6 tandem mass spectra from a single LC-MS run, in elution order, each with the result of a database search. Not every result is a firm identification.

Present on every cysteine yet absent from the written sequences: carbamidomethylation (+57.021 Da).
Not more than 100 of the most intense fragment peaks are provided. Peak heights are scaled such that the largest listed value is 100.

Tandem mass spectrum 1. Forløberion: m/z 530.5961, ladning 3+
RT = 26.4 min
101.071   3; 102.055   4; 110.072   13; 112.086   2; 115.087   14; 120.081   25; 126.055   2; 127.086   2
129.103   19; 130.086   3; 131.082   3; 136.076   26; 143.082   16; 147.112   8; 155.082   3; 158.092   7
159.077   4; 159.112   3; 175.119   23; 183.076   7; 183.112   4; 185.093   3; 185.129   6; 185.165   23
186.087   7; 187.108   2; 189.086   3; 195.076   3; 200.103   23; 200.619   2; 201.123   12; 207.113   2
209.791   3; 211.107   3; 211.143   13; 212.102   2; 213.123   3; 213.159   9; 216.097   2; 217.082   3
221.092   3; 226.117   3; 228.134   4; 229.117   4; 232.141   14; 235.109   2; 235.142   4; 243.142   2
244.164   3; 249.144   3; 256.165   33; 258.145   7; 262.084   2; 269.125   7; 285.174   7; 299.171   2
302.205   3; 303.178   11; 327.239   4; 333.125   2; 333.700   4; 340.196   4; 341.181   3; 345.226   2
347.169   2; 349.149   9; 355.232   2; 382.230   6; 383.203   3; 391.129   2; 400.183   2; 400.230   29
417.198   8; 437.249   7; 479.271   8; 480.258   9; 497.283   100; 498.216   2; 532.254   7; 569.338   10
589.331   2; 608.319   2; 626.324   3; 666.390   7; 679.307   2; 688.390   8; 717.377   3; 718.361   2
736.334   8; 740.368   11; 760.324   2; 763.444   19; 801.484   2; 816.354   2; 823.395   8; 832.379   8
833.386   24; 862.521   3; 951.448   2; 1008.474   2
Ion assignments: 175.119 y1+, 303.178 y3+, 400.230 y4+, 200.619 y4++, 497.283 y5+, 249.144 y5++, 626.324 y6+, 740.368 y7+, 143.082 b2+, 256.165 b3+, 355.232 b4+, 158.092 y1-NH3+, 383.203 y4-NH3+, 480.258 y5-NH3+, 608.319 y6-H2O+, 833.386 b8-NH3+, 115.087 a2+, 327.239 a4+, 127.086 int PG-CO, 155.082 int PG, 185.129 int AL, 185.165 int LV-CO, 186.087 int GQ, 213.159 int LV, 221.092 int YG, 226.117 int PGA, 262.084 int M[+15.9949]N, 333.125 int GQM[+15.9949], 349.149 int YGQ, 391.129 int M[+15.9949]NE, 101.071 Imm-Q, 102.055 Imm-E, 112.086 Imm-R-NH3, 136.076 Imm-Y
Interpretation: AALVYGQM[+15.9949]NEPPGAR (0.99)
Precursor error: -0.2 ppm; Bonds covered: 9 of 14; Species: Phaeodactylum tricornutum

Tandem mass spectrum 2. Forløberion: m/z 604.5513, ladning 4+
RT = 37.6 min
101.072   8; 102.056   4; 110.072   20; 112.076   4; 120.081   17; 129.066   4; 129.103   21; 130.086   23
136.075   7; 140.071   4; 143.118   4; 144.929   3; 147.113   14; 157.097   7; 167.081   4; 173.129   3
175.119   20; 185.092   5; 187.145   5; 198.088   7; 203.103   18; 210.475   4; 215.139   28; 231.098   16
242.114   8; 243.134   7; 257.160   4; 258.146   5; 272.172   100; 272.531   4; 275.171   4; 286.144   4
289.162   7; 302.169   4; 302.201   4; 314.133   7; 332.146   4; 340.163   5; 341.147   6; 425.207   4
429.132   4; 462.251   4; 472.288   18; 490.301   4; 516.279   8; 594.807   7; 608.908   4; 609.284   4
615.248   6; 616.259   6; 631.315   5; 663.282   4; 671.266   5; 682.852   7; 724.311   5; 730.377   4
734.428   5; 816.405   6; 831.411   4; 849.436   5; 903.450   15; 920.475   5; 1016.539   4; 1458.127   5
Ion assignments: 147.113 y1+, 275.171 y2+, 516.279 y5+, 631.315 y6+, 730.377 y7+, 831.411 y8+, 594.807 y11++, 129.103 y1-H2O+, 130.086 y1-NH3+, 257.160 y2-H2O+, 258.146 y2-NH3+, 102.056 a1+, 101.072 Imm-Q, 110.072 Imm-H
Interpretation: EGLM[+15.9949]TTVHAVTATQQTVDGPSQK (0.90)
Precursor error: +0.6 ppm; Bonds covered: 7 of 22

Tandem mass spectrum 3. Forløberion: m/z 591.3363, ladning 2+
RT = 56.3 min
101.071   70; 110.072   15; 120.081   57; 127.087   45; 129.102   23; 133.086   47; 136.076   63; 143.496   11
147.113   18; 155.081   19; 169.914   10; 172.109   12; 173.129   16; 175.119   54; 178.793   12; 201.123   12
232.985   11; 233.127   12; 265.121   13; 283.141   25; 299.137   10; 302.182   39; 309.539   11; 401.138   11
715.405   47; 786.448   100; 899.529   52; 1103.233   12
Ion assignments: 175.119 y1+, 715.405 y6+, 786.448 y7+, 899.529 y8+, 155.081 b2+, 283.141 b3+, 127.087 a2+, 101.071 Imm-Q
Interpretation: GPQIAQELGIR (0.99)
Precursor error: +1.4 ppm; Bonds covered: 5 of 10; Species: Phaeodactylum tricornutum

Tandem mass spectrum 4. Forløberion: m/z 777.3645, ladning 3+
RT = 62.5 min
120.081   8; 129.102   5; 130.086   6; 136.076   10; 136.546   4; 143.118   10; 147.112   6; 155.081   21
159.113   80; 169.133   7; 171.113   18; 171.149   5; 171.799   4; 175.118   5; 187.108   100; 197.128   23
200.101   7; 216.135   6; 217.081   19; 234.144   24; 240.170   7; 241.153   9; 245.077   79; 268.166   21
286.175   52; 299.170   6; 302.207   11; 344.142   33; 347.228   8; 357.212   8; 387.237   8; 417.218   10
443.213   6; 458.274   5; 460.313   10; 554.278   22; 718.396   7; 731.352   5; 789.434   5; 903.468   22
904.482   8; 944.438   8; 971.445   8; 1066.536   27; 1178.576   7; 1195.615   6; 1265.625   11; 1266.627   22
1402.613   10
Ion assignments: 175.118 y1+, 417.218 y4+, 554.278 y5+, 971.445 y9+, 1402.613 y14+, 944.438 y19++, 245.077 b2+, 344.142 b3+, 443.213 b4+, 217.081 a2+, 268.166 int PGL, 120.081 Imm-F
Interpretation: DEVVPGLFASGESACASVHGANR (0.90)
Precursor error: -1.7 ppm; Bonds covered: 8 of 22; Species: Phaeodactylum tricornutum

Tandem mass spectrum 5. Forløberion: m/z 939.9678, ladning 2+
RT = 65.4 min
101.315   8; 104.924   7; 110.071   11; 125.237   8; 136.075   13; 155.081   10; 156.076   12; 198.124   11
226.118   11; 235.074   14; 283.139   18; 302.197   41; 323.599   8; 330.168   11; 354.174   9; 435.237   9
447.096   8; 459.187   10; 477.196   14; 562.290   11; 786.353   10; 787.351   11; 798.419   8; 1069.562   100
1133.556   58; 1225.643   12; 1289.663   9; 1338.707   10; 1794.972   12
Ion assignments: 435.237 y3+, 1133.556 y10+, 1289.663 y12+, 330.168 b3+, 477.196 b4+, 1069.562 y10-CH4SO+, 1225.643 y12-CH4SO+, 459.187 b4-H2O+
Interpretation: IESM[+15.9949]LGVPQLSTGDM[+15.9949]LR (0.90)
Precursor error: -0.9 ppm; Bonds covered: 5 of 16; Species: Phaeodactylum tricornutum

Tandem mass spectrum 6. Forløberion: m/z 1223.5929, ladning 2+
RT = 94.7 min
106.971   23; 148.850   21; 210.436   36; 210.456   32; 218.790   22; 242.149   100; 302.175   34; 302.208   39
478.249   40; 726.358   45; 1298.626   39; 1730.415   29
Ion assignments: 478.249 y4+, 726.358 y6+, 1298.626 y12+, 242.149 b2+
Interpretation: IQWGSAGADYVVESTGVFTTTEK (0.60)

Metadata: Sampled organism(s): Phaeodactylum tricornutum. Sample conditions: strain: Pt1 CCMP2561; material: cells; time: 7 days. Digestion enzyme: trypsin. MS2 spectra: HCD, acquired on Q Exactive HF.